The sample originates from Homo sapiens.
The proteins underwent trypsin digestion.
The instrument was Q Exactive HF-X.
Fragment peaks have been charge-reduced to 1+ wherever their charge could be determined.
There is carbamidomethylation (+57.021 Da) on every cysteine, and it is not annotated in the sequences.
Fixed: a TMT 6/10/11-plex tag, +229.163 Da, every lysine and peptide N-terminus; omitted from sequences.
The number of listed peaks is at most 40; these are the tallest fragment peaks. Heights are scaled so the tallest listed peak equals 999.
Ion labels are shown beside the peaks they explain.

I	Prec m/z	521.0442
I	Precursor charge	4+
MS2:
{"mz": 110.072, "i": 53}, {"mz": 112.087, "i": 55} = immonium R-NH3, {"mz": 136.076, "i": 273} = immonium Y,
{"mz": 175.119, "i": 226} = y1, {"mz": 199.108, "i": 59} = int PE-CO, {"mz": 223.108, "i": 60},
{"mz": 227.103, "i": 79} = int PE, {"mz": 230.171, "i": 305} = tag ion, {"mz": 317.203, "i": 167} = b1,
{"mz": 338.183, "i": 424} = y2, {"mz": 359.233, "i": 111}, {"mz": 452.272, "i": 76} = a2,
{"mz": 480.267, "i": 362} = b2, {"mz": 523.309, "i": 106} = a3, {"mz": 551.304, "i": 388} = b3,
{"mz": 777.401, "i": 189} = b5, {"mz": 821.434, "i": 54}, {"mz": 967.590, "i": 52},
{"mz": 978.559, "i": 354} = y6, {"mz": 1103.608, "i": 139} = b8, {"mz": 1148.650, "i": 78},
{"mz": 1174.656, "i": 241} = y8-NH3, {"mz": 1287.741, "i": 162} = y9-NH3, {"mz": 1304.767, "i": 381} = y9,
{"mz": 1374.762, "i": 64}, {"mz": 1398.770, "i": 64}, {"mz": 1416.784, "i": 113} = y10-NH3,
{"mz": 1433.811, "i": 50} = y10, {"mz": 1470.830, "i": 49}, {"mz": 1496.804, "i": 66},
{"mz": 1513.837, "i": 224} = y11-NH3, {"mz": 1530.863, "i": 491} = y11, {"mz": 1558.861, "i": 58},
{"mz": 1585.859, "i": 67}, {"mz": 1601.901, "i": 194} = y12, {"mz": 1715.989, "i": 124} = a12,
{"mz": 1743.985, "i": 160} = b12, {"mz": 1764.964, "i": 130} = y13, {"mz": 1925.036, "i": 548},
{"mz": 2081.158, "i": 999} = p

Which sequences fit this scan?
SYAPELGRPKGEYR
Chance of being right: 0.99
Next best: n/a